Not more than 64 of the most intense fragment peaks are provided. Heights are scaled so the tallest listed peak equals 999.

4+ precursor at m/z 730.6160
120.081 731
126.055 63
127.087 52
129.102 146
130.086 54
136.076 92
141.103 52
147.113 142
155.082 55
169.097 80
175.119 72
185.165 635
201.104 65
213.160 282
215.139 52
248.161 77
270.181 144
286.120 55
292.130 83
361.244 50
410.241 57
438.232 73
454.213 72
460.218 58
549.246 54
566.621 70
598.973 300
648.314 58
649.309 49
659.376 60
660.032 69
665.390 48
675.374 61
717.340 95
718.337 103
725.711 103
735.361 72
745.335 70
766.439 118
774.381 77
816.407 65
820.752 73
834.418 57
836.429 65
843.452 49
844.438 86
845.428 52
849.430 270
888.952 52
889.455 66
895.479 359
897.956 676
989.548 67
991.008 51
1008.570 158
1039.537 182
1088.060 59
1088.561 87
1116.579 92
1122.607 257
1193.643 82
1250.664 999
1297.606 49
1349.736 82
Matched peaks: 147.113 = y1 +K, 248.161 = y2 +T, 361.244 = y3 +L, 849.430 = y14^2+, 566.621 = y14^3+, 897.956 = y15^2+ +P, 598.973 = y15^3+, 991.008 = y17^2+ +SV, 1039.537 = y18^2+ +P, 1088.060 = y19^2+ +P, 725.711 = y19^3+, 1116.579 = y20^2+ +G, 820.752 = y22^3+ +PM, 292.130 = b3 +SGF, 460.218 = b5 +PA, 745.335 = b8 +PMG, 129.102 = y1-H2O, 130.086 = y1-NH3, 888.952 = y15-H2O^2+, 717.340 = a8, 454.213 = int PAPMG, 120.081 = F immonium, 889.455 = y15-H2O^2+ 13C, 1088.561 = y19^2+ 13C
Leading candidate: SGFPAPMGPPSVPPSFRPEDELEHLTK, 0.90
Modifications: none | Molecular formula: C132H199N33O40S | Intensity explained: 42% | Bonds covered: 11 of 26 | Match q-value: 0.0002 | Observed mass: 2918.435 Da

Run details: Recorded for this sample: strain: H9c2. Digestion enzyme: trypsin. Fragmentation | HCD.